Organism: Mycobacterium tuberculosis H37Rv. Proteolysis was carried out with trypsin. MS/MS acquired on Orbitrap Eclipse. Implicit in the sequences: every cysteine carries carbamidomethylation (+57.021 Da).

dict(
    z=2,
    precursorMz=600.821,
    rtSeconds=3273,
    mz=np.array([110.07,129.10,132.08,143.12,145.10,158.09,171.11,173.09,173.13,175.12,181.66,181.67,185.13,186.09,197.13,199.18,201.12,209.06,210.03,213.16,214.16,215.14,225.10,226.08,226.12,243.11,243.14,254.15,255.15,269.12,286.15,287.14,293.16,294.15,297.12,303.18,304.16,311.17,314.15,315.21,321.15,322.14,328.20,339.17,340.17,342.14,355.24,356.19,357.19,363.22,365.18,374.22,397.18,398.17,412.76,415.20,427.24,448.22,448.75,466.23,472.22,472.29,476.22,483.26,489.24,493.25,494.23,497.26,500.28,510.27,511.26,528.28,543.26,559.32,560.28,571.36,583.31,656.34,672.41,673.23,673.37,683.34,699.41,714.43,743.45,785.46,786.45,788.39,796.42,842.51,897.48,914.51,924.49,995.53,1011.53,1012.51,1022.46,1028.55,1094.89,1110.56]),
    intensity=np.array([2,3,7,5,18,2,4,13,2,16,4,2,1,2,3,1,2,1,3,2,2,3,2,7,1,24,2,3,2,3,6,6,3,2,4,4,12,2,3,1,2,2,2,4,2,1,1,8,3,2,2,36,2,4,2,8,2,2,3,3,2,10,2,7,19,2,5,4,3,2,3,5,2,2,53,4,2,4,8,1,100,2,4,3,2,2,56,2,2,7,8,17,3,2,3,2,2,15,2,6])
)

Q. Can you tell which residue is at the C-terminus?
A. Arginine, written R.

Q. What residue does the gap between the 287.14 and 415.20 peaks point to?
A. The spacing of 128.06 matches glutamine (Q), whose residue mass is 128.06.

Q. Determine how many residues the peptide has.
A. The peptide is 11 residues long.

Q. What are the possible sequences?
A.
* TANQLLADAQR, probability 99%

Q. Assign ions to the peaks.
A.
  175.12 y1
  303.18 y2
  374.22 y3
  489.24 y4
  560.28 y5
  673.37 y6
  786.45 y7
  914.51 y8
  1028.55 y9
  173.09 b2
  287.14 b3
  415.20 b4
  528.28 b5
  158.09 y1-NH3
  286.15 y2-NH3
  357.19 y3-NH3
  472.22 y4-NH3
  543.26 y5-NH3
  656.34 y6-NH3
  897.48 y8-NH3
  448.75 y8-H2O 2+
  1011.53 y9-NH3
  269.12 b3-H2O
  397.18 b4-H2O
  398.17 b4-NH3
  510.27 b5-H2O
  145.10 a2
  500.28 a5
  185.13 internal LA
  186.09 internal AN
  243.11 internal NQ
  314.15 internal ANQ
  355.24 internal QLL
  356.19 internal NQL